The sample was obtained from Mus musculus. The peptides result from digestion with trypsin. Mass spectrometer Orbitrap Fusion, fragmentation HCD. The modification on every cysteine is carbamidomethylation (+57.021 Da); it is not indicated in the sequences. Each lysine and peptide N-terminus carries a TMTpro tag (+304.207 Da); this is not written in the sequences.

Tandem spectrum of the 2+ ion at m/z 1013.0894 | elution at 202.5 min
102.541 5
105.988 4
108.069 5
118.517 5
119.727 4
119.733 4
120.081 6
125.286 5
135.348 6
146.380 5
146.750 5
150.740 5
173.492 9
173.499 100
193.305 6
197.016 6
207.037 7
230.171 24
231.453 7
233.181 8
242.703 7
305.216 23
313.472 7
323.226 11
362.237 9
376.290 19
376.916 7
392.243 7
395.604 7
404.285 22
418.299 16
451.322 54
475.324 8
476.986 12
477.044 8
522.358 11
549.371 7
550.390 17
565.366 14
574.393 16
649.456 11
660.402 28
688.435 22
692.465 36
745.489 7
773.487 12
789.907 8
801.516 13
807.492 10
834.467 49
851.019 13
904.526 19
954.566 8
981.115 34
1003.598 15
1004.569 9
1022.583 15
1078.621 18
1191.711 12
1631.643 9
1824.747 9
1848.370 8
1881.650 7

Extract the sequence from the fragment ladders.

Precursor: m/z 1013.0894; charge: 2+; neutral mass: 2024.164 Da.

Here is the y series, read from the C-terminus and starting from water plus a proton (19.018):
y1 451.322: +432.304 = K(+304.21)
y2 565.366: +114.044 = N
y? 834.467: +269.101 = a gap (residues unknown)
MH+ - last y ion: 1190.70 = a gap (residues unknown)

b ladder as read from the N-terminus, with a proton (1.007) as the base:
b1 362.237: +361.230 = G with the terminal +304.21
b2 475.324: +113.087 = L/I
b3 574.393: +99.069 = V
b4 688.435: +114.042 = N
b5 801.516: +113.081 = L/I
b7 1078.621: +277.105 = a gap, perhaps N + Y
b8 1191.711: +113.090 = L/I

What the steps support is GLVNL{277.105}L{269.101}NK; they leave the rest open. L stands for leucine or isoleucine, which have the same mass.

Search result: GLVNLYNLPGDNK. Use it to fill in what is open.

277.105: YN, 277.106 by calculation
269.101: PGD, 269.101 by calculation
Total: 2024.155 Da calculated, 2024.164 Da from the precursor.

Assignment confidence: almost certain, 99%
Peak assignments: y1 = 451.32 | y2 = 565.37 | y5 = 834.47 | b1 = 362.24 | b2 = 475.32 | b3 = 574.39 | b4 = 688.44 | b5 = 801.52 | b7 = 1078.62 | b8 = 1191.71 | precursor-17^2 = 1004.57 | cleaved tag = 305.22